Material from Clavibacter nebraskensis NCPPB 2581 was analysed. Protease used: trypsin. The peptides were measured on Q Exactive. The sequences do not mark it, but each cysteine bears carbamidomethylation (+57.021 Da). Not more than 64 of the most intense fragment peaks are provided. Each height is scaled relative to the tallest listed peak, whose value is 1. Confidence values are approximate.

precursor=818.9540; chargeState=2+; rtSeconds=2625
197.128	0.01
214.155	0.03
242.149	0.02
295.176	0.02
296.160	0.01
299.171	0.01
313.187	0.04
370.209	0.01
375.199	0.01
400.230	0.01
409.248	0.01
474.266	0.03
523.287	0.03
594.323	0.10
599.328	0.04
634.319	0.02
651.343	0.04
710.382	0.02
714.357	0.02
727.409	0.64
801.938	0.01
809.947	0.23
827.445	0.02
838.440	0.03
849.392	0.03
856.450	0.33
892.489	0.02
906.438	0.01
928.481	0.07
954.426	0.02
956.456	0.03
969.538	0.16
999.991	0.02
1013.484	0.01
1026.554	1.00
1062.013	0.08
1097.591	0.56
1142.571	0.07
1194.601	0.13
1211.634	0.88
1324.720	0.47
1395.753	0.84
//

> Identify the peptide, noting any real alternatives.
{"QIALNAGLEPGVVAER": "99%"}

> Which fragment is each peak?
375.199 [y3], 474.266 [y4], 727.409 [y7], 856.450 [y8], 969.538 [y9], 1026.554 [y10], 1097.591 [y11], 1211.634 [y12], 1324.720 [y13], 1395.753 [y14], 242.149 [b2], 313.187 [b3], 710.382 [y7-NH3], 838.440 [y8-H2O], 1194.601 [y12-NH3], 295.176 [b3-H2O], 296.160 [b3-NH3], 409.248 [b4-NH3], 523.287 [b5-NH3], 594.323 [b6-NH3], 651.343 [b7-NH3], 892.489 [b9-H2O], 214.155 [a2], 809.947 [precursor-H2O++], 299.171 [internal-ALN], 370.209 [internal-ALNA]

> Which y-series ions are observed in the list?
y3, y4, y7, y8, y9, y10, y11, y12, y13 and y14.

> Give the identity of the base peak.
The annotation at m/z 1026.554 is y10, which stands for the last 10 residues (GLEPGVVAER), charge 1+.

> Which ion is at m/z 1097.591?
The signal at m/z 1097.591 corresponds to y11, namely the last 11 residues (AGLEPGVVAER), charge 1+.

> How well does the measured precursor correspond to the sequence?
Calc. m/z 818.9545, error -0.6 ppm.